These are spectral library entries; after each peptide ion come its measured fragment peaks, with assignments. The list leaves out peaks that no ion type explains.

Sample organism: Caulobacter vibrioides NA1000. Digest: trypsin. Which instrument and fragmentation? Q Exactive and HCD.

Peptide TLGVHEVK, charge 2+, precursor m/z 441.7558
- 72.081	10 (imm. V)
- 74.061	12 (a1)
- 84.045	8 (imm. E-H2O)
- 84.081	18 (imm. K-NH3)
- 86.097	27 (imm. L/I)
- 102.055	3 (imm. E)
- 110.071	9 (imm. H)
- 129.102	23 (y1-H2O)
- 130.086	14 (y1-NH3)
- 147.112	18 (y1)
- 187.144	100 (a2)
- 215.138	14 (b2)
- 246.180	5 (y2)
- 267.108	6 (int(HE))
- 272.159	4 (b3)
- 294.155	5 (int(GVH))
- 334.689	5 (y6++)
- 357.212	2 (y3-H2O)
- 366.179	3 (int(VHE))
- 375.223	2 (y3)
- 391.231	6 (y7++)
- 423.197	12 (int(GVHE))
- 494.272	2 (y4-H2O)
- 512.279	7 (y4)
- 668.370	26 (y6)
Assignment confidence: almost certain, 99%

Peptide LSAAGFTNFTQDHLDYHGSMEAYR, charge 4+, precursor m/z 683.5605
- 201.123	45 (b2)
- 216.098	21 (int(TN))
- 254.149	71 (b3-H2O)
- 272.160	25 (b3)
- 301.128	18 (int(YH))
- 475.710	21 (y8++)
- 557.242	32 (y9++)
- 557.747	34 (y9++ isotope)
- 728.982	48 (y18+++)
- 739.831	21 (y12++)
- 740.333	23 (y12++ isotope)
- 756.334	20 (y6)
- 797.015	20 (y20+++)
- 797.339	54 (y13++)
- 813.353	100 (y7)
- 820.690	18 (y21+++)
- 852.860	23 (y14-NH3++)
- 861.374	20 (y14++)
- 911.890	68 (y15++)
- 950.405	29 (y8)
- 985.414	41 (y16++)
- 1033.934	9 (y17-NH3++)
- 1042.444	34 (y17++)
- 1042.951	55 (y17++ isotope)
- 1084.470	10 (y18-NH3++)
- 1092.971	43 (y18++)
- 1113.476	24 (y9)
- 1195.019	17 (y20++)
- 1228.511	22 (y10)
- 1341.582	9 (y11)
Assignment confidence: almost certain, 99%

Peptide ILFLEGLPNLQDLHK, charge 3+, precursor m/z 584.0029
- 129.102	2 (y1-H2O)
- 130.087	2 (y1-NH3)
- 147.113	3 (y1)
- 187.071	7 (int(EG))
- 199.180	59 (a2)
- 212.103	10 (int(PN))
- 215.139	4 (int(LE-CO))
- 227.175	38 (b2)
- 233.165	26 (int(LF-CO))
- 243.134	10 (int(LE))
- 261.159	22 (int(LF))
- 284.170	7 (y2)
- 300.155	22 (int(LEG))
- 325.186	3 (int(LPN))
- 374.242	8 (b3)
- 390.201	3 (int(FLE))
- 397.257	6 (y3)
- 413.238	3 (int(LEGL))
- 447.224	11 (int(FLEG))
- 473.761	2 (y8-H2O++)
- 474.252	8 (y8-NH3++)
- 482.764	40 (y8++)
- 503.286	2 (int(LFLE))
- 512.282	3 (y4)
- 568.272	9 (int(PNLQD))
- 623.328	8 (y11-H2O++)
- 640.343	4 (y5)
- 753.425	10 (y6)
- 867.469	9 (y7)
- 946.507	4 (y8-H2O)
- 947.500	8 (y8-NH3)
- 964.521	100 (y8)
- 1077.599	4 (y9)
- 1134.635	13 (y10)
- 1263.683	6 (y11)
Assignment confidence: almost certain, 99%

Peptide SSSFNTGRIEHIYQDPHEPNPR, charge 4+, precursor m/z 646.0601
- 207.124	3 (int(PH-CO))
- 235.119	35 (int(PH))
- 244.092	11 (b3-H2O)
- 255.145	4 (y2-NH3)
- 267.108	6 (int(EH))
- 272.171	4 (y2)
- 364.161	9 (int(PHE))
- 375.187	29 (y6++)
- 407.154	7 (int(YQD))
- 414.708	5 (y7-H2O++)
- 423.713	100 (y7++)
- 483.266	67 (y4)
- 520.240	3 (int(IYQD))
- 594.298	4 (y5-H2O)
- 600.275	2 (b11-NH3++)
- 608.787	18 (b11++)
- 612.308	38 (y5)
- 626.789	5 (y10++)
- 653.325	3 (y16+++)
- 665.329	12 (b12++)
- 683.333	2 (y11++)
- 687.009	3 (y17+++)
- 687.341	5 (y17+++ isotope)
- 725.020	9 (y18+++)
- 737.855	4 (b13-H2O++)
- 746.861	4 (b13++)
- 749.368	9 (y6)
- 751.860	2 (y12++)
- 774.045	6 (y19+++)
- 774.378	10 (y19+++ isotope)
- 810.892	4 (b14++)
- 832.063	3 (y21+++)
- 846.419	24 (y7)
- 859.399	4 (b15-H2O++)
- 859.894	8 (b15-NH3++)
- 868.404	40 (b15++)
- 950.470	3 (b9)
- 961.445	4 (y8)
- 1079.510	12 (b10)
- 1089.502	3 (y9)
- 1216.570	7 (b11)
- 1252.571	4 (y10)
- 1329.649	5 (b12)
Assignment confidence: almost certain, 99%